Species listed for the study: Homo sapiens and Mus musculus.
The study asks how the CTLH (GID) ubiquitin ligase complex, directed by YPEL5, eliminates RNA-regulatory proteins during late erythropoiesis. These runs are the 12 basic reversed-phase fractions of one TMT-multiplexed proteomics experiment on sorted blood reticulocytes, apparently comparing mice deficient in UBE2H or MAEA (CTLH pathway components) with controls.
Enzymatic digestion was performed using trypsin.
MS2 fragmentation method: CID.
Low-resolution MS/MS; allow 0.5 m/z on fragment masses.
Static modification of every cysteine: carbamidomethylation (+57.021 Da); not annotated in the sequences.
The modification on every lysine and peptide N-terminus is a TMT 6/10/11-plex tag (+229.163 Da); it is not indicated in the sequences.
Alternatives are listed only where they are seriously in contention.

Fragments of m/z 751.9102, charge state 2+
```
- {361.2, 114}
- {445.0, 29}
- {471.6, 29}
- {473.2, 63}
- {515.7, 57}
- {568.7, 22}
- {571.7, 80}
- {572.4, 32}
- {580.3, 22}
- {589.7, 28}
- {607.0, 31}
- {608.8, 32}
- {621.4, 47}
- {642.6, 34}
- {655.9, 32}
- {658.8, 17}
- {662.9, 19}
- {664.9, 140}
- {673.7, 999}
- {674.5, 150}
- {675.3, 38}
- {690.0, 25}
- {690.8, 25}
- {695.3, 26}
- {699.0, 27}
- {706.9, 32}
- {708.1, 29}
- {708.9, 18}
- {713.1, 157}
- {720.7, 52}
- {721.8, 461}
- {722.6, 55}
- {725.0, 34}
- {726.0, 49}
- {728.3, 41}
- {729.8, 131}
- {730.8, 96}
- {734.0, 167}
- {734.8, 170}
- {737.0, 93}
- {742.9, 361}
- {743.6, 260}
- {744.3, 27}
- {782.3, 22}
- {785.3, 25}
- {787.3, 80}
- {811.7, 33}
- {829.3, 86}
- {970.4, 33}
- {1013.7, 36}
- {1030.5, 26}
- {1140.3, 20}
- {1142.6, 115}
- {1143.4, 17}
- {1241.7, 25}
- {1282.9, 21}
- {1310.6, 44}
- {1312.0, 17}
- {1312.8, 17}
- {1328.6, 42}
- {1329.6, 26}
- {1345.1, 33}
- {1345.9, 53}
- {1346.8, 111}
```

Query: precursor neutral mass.
The calculation (m/z − 1.00728) × 2 returns 1501.806 Da.

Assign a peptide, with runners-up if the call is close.
GGEVTRPSEVSR
Certainty: confident, 99%
Runners-up: none in contention

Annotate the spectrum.
742.9 is prec-H2O²⁺; 664.9 is b11²⁺; 1142.6 is b9; 361.2 is y3; 829.3 is b6; 1310.6 is b11-H2O; 1328.6 is b11; 572.4 is b4; 608.8 is y11²⁺; 1329.6 is b11 iso1; 1030.5 is y9; 1241.7 is b10; 580.3 is y10²⁺; 1143.4 is b9 iso1